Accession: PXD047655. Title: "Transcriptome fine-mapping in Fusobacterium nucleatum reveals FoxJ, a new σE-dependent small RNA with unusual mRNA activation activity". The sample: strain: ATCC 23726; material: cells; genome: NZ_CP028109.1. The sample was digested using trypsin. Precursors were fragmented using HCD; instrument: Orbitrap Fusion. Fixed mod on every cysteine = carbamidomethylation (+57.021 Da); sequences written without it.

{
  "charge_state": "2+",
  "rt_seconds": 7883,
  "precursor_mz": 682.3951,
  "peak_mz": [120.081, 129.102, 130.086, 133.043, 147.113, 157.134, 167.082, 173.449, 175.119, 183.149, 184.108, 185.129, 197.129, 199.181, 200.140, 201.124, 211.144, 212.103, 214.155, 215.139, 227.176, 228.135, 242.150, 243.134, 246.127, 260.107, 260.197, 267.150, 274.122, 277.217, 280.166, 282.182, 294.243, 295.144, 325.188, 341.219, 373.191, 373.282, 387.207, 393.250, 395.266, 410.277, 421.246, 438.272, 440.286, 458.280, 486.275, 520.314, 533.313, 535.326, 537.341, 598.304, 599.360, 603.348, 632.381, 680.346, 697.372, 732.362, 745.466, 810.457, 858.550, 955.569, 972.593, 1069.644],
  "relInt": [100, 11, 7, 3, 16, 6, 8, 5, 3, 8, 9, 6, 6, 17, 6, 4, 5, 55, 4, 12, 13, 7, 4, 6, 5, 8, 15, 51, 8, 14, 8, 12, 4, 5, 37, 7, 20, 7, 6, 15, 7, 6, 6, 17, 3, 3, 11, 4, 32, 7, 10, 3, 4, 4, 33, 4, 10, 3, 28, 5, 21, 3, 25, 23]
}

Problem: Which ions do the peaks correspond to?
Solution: 120.081 = imm. F, 129.102 = y1-H2O, 130.086 = y1-NH3, 133.043 = imm. C(cam), 147.113 = y1, 184.108 = internal PN-CO, 199.181 = internal LL-CO, 200.140 = internal NL-CO, 212.103 = internal PN, 227.176 = internal LL, 228.135 = internal NL, 246.127 = internal CI-CO, 260.107 = internal VC, 260.197 = y2, 267.150 = a2, 274.122 = internal CI, 295.144 = b2, 325.188 = internal PNL, 341.219 = internal NLL, 373.191 = internal LVC, 373.282 = y3, 387.207 = internal CII, 438.272 = internal PNLL, 440.286 = internal NLLV, 486.275 = internal LLVC, 533.313 = y4, 535.326 = y9 2+, 537.341 = internal PNLLV, 632.381 = y5, 697.372 = internal PNLLVC, 745.466 = y6, 858.550 = y7, 955.569 = y8-NH3, 972.593 = y8, 1069.644 = y9

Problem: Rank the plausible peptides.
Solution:
1. FFPNLLVCIIK | 0.99

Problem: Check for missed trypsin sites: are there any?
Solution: It has none.